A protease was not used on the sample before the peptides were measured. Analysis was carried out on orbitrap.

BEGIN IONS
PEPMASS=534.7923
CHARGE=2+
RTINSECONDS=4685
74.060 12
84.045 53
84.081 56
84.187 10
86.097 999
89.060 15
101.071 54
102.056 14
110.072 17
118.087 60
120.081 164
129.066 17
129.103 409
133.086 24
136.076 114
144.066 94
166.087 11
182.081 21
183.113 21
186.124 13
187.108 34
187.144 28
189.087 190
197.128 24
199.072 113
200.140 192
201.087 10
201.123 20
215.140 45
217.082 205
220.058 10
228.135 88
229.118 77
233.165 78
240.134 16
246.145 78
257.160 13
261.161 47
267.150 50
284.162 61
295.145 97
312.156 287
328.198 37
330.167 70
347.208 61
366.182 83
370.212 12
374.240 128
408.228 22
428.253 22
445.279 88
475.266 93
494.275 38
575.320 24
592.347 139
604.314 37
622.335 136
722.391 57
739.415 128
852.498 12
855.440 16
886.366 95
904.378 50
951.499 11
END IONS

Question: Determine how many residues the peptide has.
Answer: 9 residues in total.

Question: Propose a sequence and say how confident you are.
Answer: DTIFFAKQV
ID confidence: almost certain

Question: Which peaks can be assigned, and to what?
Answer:
mz,ion
86.097,L/I immonium
312.156,b3-H2O
217.082,b2
200.140,AK internal
189.087,a2
120.081,F immonium
592.347,y5
739.415,y6
374.240,y3
199.072,b2-H2O
295.145,FF internal
475.266,FAKQ internal
445.279,y4
228.135,y2-H2O
366.182,FFA internal
246.145,y2
233.165,IF-CO internal
229.118,y2-NH3
330.167,b3
347.208,FAK internal
118.087,y1
722.391,y6-NH3
84.081,K-NH3 immonium
101.071,Q immonium
84.045,Q-NH3 immonium
267.150,FF-CO internal
261.161,IF internal
215.140,TI internal
494.275,FFAK internal
328.198,AKQ internal
187.144,TI-CO internal
575.320,y5-NH3
197.128,TI-H2O internal
408.228,IFF internal
428.253,y4-NH3
257.160,KQ internal
74.060,T immonium
852.498,y7
370.212,y6 2+
951.499,b8

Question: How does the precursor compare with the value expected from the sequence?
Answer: The error is +4.6 ppm, given a calculated m/z of 534.7898.

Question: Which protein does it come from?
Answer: Ubiquitin carboxyl-terminal hydrolase isozyme L5 (UCHL5, Q9Y5K5), residues 75 to 83.

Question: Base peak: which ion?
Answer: m/z 86.097 corresponds to L/I immonium, i.e. the immonium ion of leucine or isoleucine.